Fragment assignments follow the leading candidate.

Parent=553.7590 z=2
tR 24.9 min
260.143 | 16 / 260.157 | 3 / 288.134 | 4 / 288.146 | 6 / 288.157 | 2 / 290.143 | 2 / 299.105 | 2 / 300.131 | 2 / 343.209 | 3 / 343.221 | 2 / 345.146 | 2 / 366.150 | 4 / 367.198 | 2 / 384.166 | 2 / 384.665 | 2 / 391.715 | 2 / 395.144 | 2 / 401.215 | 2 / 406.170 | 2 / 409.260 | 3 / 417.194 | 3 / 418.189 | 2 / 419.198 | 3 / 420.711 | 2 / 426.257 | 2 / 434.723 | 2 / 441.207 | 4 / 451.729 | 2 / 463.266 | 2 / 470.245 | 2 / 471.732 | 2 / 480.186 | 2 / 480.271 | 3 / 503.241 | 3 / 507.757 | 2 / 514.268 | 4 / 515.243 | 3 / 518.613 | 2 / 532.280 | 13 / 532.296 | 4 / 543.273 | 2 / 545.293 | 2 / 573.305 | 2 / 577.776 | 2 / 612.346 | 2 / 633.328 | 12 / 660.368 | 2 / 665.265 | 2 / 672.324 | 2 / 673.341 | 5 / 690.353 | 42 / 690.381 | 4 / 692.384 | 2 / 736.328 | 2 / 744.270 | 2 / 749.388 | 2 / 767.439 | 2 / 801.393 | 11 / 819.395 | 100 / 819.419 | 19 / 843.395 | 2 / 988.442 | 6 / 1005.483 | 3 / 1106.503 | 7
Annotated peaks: y3 at 419.198 | y4 at 532.280 | y5 at 633.328 | y6 at 690.353 | y7 at 819.395 | y8 at 1005.483 | y8^2+ at 503.241 | b2 at 288.134 | y4-H2O at 514.268 | y7-H2O at 801.393 | y8-NH3 at 988.442 | a2 at 260.143
Interpretation: TWEGTIEDR
Probability correct: 0.99
PTMs: none | Precursor error: -0.5 ppm | Intensity explained: 59% | Bonds covered: 6 of 8 | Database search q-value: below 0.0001 | Residues whose order the peaks leave open: E7-R9

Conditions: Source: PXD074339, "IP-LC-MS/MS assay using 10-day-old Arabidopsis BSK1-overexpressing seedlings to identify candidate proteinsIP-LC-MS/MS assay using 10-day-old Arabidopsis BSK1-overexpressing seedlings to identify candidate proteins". The sample originates from Arabidopsis thaliana. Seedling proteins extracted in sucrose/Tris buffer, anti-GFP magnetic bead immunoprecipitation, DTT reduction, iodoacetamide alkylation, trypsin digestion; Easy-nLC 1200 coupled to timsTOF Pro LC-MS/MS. Sample conditions: material: seedlings; time: 10 days; extract: anti-GFP immunoprecipitation. The sample was digested using trypsin. Run on timsTOF Pro, fragmented with CID.